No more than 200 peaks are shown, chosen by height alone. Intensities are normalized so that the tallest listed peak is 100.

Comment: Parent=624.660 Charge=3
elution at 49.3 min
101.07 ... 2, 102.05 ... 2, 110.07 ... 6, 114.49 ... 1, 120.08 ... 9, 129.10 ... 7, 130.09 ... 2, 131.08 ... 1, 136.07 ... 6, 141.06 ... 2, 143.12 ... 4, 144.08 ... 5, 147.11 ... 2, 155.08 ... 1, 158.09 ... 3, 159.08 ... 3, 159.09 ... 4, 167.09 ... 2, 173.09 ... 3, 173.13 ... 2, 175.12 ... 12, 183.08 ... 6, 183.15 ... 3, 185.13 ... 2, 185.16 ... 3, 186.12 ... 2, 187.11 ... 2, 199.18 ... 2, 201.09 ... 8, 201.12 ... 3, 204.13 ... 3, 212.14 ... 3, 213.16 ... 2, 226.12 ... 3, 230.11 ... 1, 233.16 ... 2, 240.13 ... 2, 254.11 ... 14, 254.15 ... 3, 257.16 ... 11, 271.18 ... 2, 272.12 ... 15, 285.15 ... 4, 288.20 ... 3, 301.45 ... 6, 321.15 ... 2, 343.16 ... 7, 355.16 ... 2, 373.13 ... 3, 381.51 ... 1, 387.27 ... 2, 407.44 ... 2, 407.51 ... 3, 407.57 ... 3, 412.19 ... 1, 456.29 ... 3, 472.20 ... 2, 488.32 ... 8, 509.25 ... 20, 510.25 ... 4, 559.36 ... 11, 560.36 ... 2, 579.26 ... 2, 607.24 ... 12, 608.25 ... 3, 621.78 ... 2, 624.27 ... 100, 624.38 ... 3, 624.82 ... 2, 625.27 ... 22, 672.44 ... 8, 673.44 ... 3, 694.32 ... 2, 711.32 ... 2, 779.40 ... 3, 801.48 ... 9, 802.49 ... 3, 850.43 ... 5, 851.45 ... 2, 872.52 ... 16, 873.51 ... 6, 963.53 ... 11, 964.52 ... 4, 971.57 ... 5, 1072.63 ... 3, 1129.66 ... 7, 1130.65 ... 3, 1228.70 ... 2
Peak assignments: 872.52 y8+, 272.12 b3+, 254.11 b3-H2O+, 175.12 y1+, 559.36 y5+, 801.48 y7+, 672.44 y6+, 488.32 y4+, 201.09 b2+, 343.16 b4+, 1129.66 y11+, 183.08 b2-H2O+, 159.08 internal-SA, 1072.63 y10+, 373.13 internal-AEGD, 288.20 y2+, 802.49 y7+ isotope, 185.16 internal-VL-CO, 173.09 a2+, 158.09 y1-NH3+, 201.12 internal-TV, 387.27 y3+, 271.18 y2-NH3+, 472.20 b5+, 185.13 internal-LA, 141.06 internal-SA-H2O, 102.05 Imm-E, 173.13 internal-TV-CO, 560.36 y5+ isotope, 213.16 internal-VL, 131.08 internal-SA-CO, 230.11 internal-SAA
Leading candidate: (ac)-ASAAEGDVGTVAELATVLR
ID confidence: confident
Alternatives: none
Molecular formula: C79H134N22O30
Theoretical neutral mass: 1870.9636 Da
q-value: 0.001
Protein: Lysophospholipid acyltransferase 5 (LPCAT3, A0A9L0R8S0)
Taxon: Equus caballus

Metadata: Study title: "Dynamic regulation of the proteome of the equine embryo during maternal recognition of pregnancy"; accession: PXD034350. The analysed material came from Equus caballus. Recorded for this sample: material: embryo (conceptus). Digestion: trypsin. The mass spectrometer used was Q Exactive HF, with HCD as the fragmentation method.